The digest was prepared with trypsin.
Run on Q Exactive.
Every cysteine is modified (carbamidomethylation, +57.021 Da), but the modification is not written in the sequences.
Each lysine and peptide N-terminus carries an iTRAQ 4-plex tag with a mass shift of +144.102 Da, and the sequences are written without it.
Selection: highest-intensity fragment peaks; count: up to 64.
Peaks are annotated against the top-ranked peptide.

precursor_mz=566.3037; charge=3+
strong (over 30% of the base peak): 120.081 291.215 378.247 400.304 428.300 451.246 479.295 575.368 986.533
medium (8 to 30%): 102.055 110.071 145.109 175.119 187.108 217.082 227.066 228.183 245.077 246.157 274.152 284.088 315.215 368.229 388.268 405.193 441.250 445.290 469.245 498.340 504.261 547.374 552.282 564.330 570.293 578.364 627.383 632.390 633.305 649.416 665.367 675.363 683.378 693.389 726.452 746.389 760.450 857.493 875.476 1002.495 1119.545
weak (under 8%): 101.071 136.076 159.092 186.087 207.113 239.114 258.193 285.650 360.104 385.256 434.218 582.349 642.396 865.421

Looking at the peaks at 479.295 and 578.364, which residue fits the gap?
The peaks are 99.069 apart, matching valine (V) with residue mass 99.068.

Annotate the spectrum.
y1 +K = 291.215; y2 +S = 378.247; y3 +T = 479.295; y4 +V = 578.364; y5 +D = 693.389; b1 +I = 258.193; b2 +G = 315.215; b3 +I = 428.300; b4 +F = 575.368; b5 +G = 632.390; b6 +Q = 760.450; b7 +D = 875.476; b9 +ED = 1119.545; a3 = 400.304; a4 = 547.374; internal-GQ = 186.087; internal-DE-CO = 217.082; internal-DE-H2O = 227.066; internal-DE = 245.077; internal-DED = 360.104; Imm-Q = 101.071; Imm-E = 102.055; Imm-F = 120.081; cleaved tag = 145.109

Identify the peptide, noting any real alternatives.
* IGIFGQDEDVTSK [high]

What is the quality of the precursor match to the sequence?
The m/z calculates to 566.3047, so the error is -1.8 ppm.